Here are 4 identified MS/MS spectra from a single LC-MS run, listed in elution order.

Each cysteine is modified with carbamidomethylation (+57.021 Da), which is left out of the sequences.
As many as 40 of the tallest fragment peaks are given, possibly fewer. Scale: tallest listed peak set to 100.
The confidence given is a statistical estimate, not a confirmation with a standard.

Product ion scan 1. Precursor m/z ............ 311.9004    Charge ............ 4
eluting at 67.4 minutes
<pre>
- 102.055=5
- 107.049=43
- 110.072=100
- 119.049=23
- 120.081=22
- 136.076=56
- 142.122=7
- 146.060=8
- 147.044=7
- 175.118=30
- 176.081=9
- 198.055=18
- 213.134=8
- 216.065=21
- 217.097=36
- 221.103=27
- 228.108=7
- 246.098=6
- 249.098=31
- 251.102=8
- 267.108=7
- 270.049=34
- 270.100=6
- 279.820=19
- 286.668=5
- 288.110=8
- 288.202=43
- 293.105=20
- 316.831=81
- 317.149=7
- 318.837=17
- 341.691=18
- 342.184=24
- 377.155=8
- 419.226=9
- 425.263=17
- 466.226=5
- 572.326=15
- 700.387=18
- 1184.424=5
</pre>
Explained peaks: {"y1 +R": 175.12, "y2 +L": 288.20, "y3 +H": 425.26, "y3 2+": 213.13, "y4 +F": 572.33, "y4 2+": 286.67, "y5 +Q": 700.39, "y6 2+ +H": 419.23, "y6 3+": 279.82, "y5-NH3 2+": 342.18, "a2": 251.10, "int. EH-H2O": 249.10, "int. EH": 267.11, "imm. E": 102.06, "imm. H": 110.07, "imm. F": 120.08, "imm. Y": 136.08}
Top hit: DYEHQFHLR
Chance of being right: 99%
Share of listed intensity explained: 50%; Source protein: Rab GTPase-binding effector protein 1 (RABEP1, Q15276); Position in protein: 127-135

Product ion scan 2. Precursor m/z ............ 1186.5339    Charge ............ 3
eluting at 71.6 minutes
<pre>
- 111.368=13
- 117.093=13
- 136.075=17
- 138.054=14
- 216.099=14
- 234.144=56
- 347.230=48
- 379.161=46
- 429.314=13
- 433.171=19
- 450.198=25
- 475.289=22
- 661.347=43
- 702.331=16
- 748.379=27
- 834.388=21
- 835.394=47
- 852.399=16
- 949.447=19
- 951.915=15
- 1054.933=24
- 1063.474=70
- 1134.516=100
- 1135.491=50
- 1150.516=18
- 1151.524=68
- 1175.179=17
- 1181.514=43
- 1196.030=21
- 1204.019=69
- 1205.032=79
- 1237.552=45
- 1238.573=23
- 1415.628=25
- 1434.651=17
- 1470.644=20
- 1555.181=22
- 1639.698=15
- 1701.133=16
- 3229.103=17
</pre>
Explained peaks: {"y2 +SK": 234.14, "y3 +L": 347.23, "y4 +Q": 475.29, "y6 +GE": 661.35, "y7 +S": 748.38, "y11": 1150.52, "y12 +S": 1237.55, "y16": 1639.70, "y21 2+": 1063.47, "y24 2+ +PPS": 1204.02, "y29 2+": 1470.64, "b2 +QS": 216.10, "b3 +Y": 379.16, "b4 +A": 450.20, "b8": 852.40, "b9 +P": 949.45, "b11 +MA": 1151.52, "y21-NH3 2+": 1054.93, "b4-NH3": 433.17, "b8-H2O": 834.39, "b11-NH3": 1134.52, "b14-NH3": 1415.63, "b24-NH3 2+": 1196.03, "imm. Y": 136.08}
Top hit: QSYAPAPHPMAPPSPSTNSSSNNSSNNSSGEQLSK
Chance of being right: 90%
Share of listed intensity explained: 67%; Source protein: RNA-binding motif, single-stranded-interacting protein 3 (RBMS3, Q6XE24); Position in protein: 26-60

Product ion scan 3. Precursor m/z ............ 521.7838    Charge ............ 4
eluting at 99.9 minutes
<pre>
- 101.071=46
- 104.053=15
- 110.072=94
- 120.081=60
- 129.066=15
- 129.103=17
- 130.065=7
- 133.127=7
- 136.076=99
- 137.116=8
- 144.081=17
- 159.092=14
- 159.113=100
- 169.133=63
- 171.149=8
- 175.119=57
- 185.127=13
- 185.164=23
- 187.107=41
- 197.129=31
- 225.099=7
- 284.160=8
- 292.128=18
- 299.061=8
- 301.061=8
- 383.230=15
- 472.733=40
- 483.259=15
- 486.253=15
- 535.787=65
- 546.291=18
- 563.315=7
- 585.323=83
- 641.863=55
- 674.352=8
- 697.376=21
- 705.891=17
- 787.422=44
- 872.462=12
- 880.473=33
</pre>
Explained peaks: {"y1 +R": 175.12, "y7 2+": 486.25, "y8 2+ +V": 535.79, "y9 2+ +V": 585.32, "y10 2+ +I": 641.86, "y11 2+ +Q": 705.89, "y12 2+ +Y": 787.42, "y14 2+ +SV": 880.47, "b2 +GA": 129.07, "b7": 674.35, "y11-NH3 2+": 697.38, "a2": 101.07, "int. VS-CO": 159.11, "int. PV-CO": 169.13, "int. VS": 187.11, "int. PV": 197.13, "int. PVS": 284.16, "int. YQ": 292.13, "int. PVSV": 383.23, "int. PVSVY": 546.29, "imm. Y": 136.08}
Top hit: GAPVSVYQIVVEEERPRR
Chance of being right: 90%
Share of listed intensity explained: 69%; Source protein: Receptor-type tyrosine-protein phosphatase mu (PTPRM, P28827); Position in protein: 615-632

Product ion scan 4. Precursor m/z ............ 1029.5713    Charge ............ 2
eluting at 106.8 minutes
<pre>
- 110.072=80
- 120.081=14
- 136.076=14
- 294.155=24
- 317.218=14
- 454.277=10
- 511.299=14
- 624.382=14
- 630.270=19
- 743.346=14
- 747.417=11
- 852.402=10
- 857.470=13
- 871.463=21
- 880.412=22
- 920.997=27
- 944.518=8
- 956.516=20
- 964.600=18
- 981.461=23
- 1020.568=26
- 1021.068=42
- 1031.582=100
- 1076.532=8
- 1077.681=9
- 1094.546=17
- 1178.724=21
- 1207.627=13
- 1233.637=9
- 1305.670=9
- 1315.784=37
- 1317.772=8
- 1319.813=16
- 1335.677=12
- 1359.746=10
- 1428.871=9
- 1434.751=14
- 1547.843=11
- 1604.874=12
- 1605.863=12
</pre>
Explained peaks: {"y3 +VAK": 317.22, "y4 +H": 454.28, "y5 +G": 511.30, "y6 +L": 624.38, "y9 +LQV": 964.60, "y10 +I": 1077.68, "y11 +T": 1178.72, "y12 +H": 1315.78, "y13 +I": 1428.87, "y17 2+": 944.52, "b6": 630.27, "b8 +IH": 880.41, "b9 +T": 981.46, "b10 +I": 1094.55, "b11 +L": 1207.63, "b12 +Q": 1335.68, "b13 +V": 1434.75, "b14 +L": 1547.84, "b15 +G": 1604.87, "b16 2+ +H": 871.46, "b17 2+ +V": 921.00, "b18 2+ +A": 956.52, "b10-H2O": 1076.53, "prec-H2O 2+": 1020.57, "int. GHV": 294.16, "imm. H": 110.07, "prec-H2O 2+ M+1": 1021.07}
Top hit: GLSDEQIHTILQVLGHVAK
Chance of being right: 99%
Share of listed intensity explained: 70%; Source protein: E3 ubiquitin-protein ligase RNF25 (RNF25, Q96BH1); Position in protein: 88-106

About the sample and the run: Sample species: Homo sapiens. Sample details: material: cultured cells; method: SILAC triplex (light, medium, heavy), Q Exactive HCD DDA; mixed cell types: embryonic stem cells, embryonic stem cell-derived MSC, bone marrow-derived MSC; extract: cytosolic protein fraction; fraction: 7. Digest: trypsin. How were the ions fragmented? By HCD.